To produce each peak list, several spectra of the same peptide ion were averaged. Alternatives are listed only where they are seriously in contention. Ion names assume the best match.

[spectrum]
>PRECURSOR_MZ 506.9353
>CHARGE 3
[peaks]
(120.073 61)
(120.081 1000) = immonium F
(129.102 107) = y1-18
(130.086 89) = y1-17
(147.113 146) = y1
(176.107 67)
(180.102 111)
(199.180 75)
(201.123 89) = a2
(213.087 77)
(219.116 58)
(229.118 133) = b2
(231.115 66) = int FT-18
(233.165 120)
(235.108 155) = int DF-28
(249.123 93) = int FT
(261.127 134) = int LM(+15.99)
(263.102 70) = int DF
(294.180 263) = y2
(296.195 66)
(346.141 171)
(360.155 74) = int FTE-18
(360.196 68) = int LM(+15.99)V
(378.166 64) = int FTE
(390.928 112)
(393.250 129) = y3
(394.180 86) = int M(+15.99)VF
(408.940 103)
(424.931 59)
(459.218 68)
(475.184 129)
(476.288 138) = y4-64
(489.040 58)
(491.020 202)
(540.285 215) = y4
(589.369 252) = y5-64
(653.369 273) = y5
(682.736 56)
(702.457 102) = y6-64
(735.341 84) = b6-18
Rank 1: IDFTEFLLM(+15.99)VFK [near certain]
Modifications: oxidation on M9
Chemical formula: C74H111N13O19S
Intensity explained: 71%
Taxon: Homo sapiens

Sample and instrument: Species of origin: Homo sapiens. The fragments were produced by HCD.